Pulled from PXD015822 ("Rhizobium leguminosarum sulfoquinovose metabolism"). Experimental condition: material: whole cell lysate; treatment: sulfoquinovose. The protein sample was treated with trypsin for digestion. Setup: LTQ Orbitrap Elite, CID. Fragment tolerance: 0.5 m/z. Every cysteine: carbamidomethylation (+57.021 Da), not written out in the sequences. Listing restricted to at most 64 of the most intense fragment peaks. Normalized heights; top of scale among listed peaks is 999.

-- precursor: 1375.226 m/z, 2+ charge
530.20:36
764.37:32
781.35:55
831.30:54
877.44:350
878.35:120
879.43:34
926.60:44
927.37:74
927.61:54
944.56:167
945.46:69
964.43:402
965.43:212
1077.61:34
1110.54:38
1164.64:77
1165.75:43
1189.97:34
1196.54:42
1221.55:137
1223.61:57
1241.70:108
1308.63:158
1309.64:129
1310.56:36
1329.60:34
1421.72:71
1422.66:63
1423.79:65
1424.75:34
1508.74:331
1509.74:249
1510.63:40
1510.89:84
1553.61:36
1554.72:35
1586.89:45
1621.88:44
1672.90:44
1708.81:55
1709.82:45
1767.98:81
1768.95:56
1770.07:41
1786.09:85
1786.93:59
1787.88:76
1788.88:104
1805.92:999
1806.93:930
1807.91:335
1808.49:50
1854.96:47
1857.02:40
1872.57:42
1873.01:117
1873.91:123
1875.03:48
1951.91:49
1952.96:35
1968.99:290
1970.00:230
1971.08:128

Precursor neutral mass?
With 1.00728 as the proton mass, (m/z − 1.00728) × 2 = 2748.437 Da.

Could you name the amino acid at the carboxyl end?
R, arginine.

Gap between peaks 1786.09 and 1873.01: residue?
The interval measures 86.92 and matches serine (S), residue mass 87.03.

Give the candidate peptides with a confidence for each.
IGVAQAQLYPSISLSGSISPSYINQR, confident, 99%

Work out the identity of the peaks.
y4 at 530.20, y7 at 877.44, y8 at 964.43, y9 at 1077.61, y10 at 1164.64, y11 at 1221.55, y12 at 1308.63, y13 at 1421.72, y14 at 1508.74, y15 at 1621.88, y16 at 1708.81, y17 at 1805.92, y18 at 1968.99, b8 at 781.35, b9 at 944.56, b12 at 1241.70, b17 at 1672.90, b18 at 1786.09, b19 at 1873.01, y17-H2O at 1787.88, y17-NH3 at 1788.88, b8-NH3 at 764.37, b9-H2O at 926.60, b9-NH3 at 927.37, b11-H2O at 1110.54, b12-H2O at 1223.61, b14-H2O at 1423.79, b18-H2O at 1767.98, b19-H2O at 1854.96, y7 13C at 878.35, b9 13C at 945.46, y8 13C at 965.43, y10 13C at 1165.75, y12 13C at 1309.64, y13 13C at 1422.66, y14 13C at 1509.74, y16 13C at 1709.82, b18 13C at 1786.93, y17 13C at 1806.93, b19 13C at 1873.91

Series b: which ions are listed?
b8, b9, b12, b17, b18 and b19.

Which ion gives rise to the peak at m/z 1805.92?
The ion y17 gives the peak at m/z 1805.92; it corresponds to the last 17 residues (PSISLSGSISPSYINQR), charge 1+.

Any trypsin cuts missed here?
No site was missed.